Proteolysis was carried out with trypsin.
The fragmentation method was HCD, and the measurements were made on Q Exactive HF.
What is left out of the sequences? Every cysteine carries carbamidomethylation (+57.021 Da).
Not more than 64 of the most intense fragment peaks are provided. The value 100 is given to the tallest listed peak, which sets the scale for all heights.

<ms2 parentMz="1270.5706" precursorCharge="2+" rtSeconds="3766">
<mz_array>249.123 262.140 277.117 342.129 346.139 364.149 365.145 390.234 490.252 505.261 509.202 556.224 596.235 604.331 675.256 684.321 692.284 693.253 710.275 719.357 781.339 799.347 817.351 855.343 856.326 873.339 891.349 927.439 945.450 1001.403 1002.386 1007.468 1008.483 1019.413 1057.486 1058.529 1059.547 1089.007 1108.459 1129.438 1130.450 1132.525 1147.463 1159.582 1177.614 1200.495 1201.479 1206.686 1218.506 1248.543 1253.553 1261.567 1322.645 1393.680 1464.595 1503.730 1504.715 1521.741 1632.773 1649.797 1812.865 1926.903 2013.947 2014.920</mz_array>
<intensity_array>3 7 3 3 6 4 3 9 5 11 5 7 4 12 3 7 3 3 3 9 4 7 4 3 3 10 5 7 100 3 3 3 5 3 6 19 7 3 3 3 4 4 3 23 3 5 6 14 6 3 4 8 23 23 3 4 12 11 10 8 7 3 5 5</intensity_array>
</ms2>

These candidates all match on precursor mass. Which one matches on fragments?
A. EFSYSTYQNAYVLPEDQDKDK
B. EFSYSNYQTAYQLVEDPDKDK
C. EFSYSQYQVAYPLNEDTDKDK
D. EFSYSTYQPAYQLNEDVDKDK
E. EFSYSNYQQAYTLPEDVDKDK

E
Compare the matched b and y ions: 10 for A, 17 for B, 10 for C, 12 for D and 24 for E.

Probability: 0.99
Peak assignments:
y2 262.140
y3 390.234
y4 505.261
y5 604.331
y6 719.357
y8 945.450
y9 1058.529
y10 1159.582
y11 1322.645
y12 1393.680
y13 1521.741
y14 1649.797
y15 1812.865
y16 1926.903
y17 2013.947
y17^2 1007.468
y18^2 1089.007
y19^2 1132.525
b2 277.117
b3 364.149
b7 891.349
b8 1019.413
b9 1147.463
b10 1218.506
y8-H2O 927.439
y13-H2O 1503.730
y13-NH3 1504.715
y14-NH3 1632.773
b3-H2O 346.139
b4-H2O 509.202
b5-H2O 596.235
b6-H2O 710.275
b7-H2O 873.339
b8-H2O 1001.403
b8-NH3 1002.386
b9-NH3 1130.450
b10-H2O 1200.495
b10-NH3 1201.479
b12-H2O 1464.595
a2 249.123
parent-H2O^2 1261.567
int. PED 342.129
int. YSN 365.145
int. PEDVD 556.224
int. PEDVDK 684.321